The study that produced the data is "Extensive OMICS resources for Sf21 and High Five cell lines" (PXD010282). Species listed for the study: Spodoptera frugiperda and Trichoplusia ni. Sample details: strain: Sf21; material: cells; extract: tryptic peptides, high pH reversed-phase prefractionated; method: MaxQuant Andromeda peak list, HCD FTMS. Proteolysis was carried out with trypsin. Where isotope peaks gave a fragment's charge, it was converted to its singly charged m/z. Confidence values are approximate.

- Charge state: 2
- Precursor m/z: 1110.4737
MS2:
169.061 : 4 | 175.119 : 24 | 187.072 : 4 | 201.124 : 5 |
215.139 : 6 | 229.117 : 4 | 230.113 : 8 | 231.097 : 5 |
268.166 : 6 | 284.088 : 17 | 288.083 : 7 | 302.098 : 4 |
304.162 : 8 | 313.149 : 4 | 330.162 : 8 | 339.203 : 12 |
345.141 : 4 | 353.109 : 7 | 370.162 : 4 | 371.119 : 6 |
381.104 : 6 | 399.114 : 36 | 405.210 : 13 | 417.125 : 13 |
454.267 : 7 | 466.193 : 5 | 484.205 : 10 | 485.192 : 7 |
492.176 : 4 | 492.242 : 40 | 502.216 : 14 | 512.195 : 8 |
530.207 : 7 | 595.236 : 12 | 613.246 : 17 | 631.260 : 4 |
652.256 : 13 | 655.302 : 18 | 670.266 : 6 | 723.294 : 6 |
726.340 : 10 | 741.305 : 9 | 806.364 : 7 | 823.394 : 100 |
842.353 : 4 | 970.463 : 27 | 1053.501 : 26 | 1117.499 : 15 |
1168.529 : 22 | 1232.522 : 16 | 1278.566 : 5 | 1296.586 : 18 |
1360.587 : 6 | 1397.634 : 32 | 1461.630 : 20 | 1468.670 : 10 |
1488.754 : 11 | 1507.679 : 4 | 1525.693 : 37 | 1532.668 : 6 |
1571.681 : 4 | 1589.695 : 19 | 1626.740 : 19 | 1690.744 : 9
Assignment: EGDDLTGATQDM(ox)FPAYSTER
Probability correct: 0.99
Also possible: none
PTMs: oxidation on M12 | Elemental formula: C92H138N24O38S | Precursor error: +0.2 ppm | Matched intensity: 84% | Bonds covered: 18 of 19 | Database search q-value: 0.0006 | Stretches of unproven order: E1-G2
Peak assignments: [(823.394, "y7"), (492.242, "y4"), (1525.693, "y14-64"), (399.114, "b4-18"), (1397.634, "y12-64"), (970.463, "y8"), (1053.501, "y9-64"), (175.119, "y1"), (1168.529, "y10-64"), (1461.630, "y12"), (1626.740, "y15-64"), (1589.695, "y14"), (655.302, "y5"), (1296.586, "y11-64"), (284.088, "b3-18"), (613.246, "b6-18"), (1232.522, "y10"), (1117.499, "y9"), (502.216, "a5"), (405.210, "y3"), (417.125, "b4"), (1468.670, "y13-64"), (726.340, "y6"), (741.305, "b8-18"), (1690.744, "y15"), (512.195, "b5-18"), (230.113, "internal-TQ"), (304.162, "y2"), (806.364, "y7-17"), (530.207, "b5"), (288.083, "internal-GDD"), (1360.587, "y11"), (215.139, "internal-LT"), (670.266, "b7-18"), (1532.668, "y13"), (201.124, "internal-DL-28"), (231.097, "internal-TE"), (187.072, "b2"), (631.260, "b6"), (492.176, "internal-TQDM(ox)"), (229.117, "internal-DL"), (345.141, "internal-TQD"), (1571.681, "y14-18"), (302.098, "b3"), (169.061, "b2-18"), (842.353, "b9-18")]